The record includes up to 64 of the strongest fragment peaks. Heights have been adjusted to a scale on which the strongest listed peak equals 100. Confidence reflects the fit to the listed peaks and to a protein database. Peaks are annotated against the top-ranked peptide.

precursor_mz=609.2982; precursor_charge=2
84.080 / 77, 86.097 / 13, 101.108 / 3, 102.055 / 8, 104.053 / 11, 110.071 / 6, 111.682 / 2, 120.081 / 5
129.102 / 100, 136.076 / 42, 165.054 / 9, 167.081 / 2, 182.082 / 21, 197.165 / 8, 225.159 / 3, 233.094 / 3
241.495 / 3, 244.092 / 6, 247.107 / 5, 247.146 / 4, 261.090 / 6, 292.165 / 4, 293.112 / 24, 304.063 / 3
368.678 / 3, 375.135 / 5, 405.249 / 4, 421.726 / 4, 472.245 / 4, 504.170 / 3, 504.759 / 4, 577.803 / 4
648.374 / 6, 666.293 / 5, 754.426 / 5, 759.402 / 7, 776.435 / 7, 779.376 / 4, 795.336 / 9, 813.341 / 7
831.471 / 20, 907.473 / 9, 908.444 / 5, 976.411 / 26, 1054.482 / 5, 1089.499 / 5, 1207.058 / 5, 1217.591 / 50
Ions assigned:
84.08 → imm. K-NH3
86.10 → imm. L/I
101.11 → a_1
102.06 → imm. E
104.05 → imm. M
136.08 → imm. Y
182.08 → y_1
225.16 → b_2-NH3
293.11 → y_2-H2O
375.14 → DQM internal
405.25 → b_3
648.37 → b_5
759.40 → b_6-NH3
776.44 → b_6
795.34 → y_6-H2O
813.34 → y_6
907.47 → b_7
976.41 → y_7
1089.50 → y_8
1217.59 → precursor
Suggested sequence: KIYKDQMEY
Est. probability: 99%
Competing matches: nothing close
Mods: none | Molecular formula: C55H84N12O17S | Calculated monoisotopic mass: 1216.5798 Da | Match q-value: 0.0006 | Protein: Importin-7 (IPO7, O95373)

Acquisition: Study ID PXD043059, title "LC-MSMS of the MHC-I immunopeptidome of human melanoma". The sample was obtained from Homo sapiens. The sample: extract: MHC class I immunoprecipitated peptides. Data were acquired on peptides that had not been treated with a protease. Mass spectrometer used: orbitrap.